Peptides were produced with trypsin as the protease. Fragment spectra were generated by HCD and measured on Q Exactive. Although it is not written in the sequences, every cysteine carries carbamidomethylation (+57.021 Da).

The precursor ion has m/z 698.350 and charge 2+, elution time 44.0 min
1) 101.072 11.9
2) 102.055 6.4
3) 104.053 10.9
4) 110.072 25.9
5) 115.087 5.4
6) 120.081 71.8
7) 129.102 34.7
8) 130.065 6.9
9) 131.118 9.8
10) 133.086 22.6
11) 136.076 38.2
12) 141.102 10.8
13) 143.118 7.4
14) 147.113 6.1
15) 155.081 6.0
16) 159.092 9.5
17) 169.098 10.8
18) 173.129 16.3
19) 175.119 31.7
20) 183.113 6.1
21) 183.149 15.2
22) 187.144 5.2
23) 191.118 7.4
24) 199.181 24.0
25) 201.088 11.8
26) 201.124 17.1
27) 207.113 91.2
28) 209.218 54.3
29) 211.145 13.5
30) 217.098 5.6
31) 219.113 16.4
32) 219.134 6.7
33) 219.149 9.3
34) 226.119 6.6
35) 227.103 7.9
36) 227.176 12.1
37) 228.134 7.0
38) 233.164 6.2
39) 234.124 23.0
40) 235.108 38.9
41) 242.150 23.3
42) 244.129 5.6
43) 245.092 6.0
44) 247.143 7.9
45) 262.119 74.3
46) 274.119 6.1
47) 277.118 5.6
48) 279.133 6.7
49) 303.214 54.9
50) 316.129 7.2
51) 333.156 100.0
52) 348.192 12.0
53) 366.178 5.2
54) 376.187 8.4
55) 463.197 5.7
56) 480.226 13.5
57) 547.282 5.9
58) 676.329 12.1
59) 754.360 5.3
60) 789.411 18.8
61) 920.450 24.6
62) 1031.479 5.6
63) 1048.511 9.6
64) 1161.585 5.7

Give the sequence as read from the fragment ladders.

The uncharged mass of the precursor at m/z 698.350 (2+) is 1394.685 Da.

For the y series, read from the C-terminus and start from water plus a proton (19.018):
y1 175.119: +156.101 = R
y2 303.214: +128.095 = K
y4 547.282: +244.068 = a gap that fits D + E (order open)
y5 676.329: +129.047 = E
y6 789.411: +113.082 = L/I
y7 920.450: +131.039 = M
y8 1048.511: +128.061 = Q
y9 1161.585: +113.074 = L/I
Subtract the last y ion from the whole peptide (MH+): 234.11 = a gap that fits A + Y, or F + S, or H + P (order open)

Stepping through the b ions from the N-terminus, beginning from a proton (1.007):
b2 235.108: +234.101 = a gap that fits A + Y, or F + S, or H + P (order open)
b3 348.192: +113.084 = L/I

Sequence with mass gaps: {234.101}LQMLE{244.068}KR. Read L as L or I.

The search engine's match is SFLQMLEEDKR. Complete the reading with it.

234.101 = SF (calculated 234.100)
244.068 = ED (calculated 244.070)
Its calculated mass is 1394.686 Da, and the precursor gives 1394.685.

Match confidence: secure, 99%
Fragment assignments:
  175.119 y1
  303.214 y2
  547.282 y4
  676.329 y5
  789.411 y6
  920.450 y7
  1048.511 y8
  1161.585 y9
  235.108 b2
  348.192 b3
  1031.479 y8-NH3
  217.098 b2-H2O
  207.113 a2
  101.072 imm. Q
  102.055 imm. E
  104.053 imm. M
  120.081 imm. F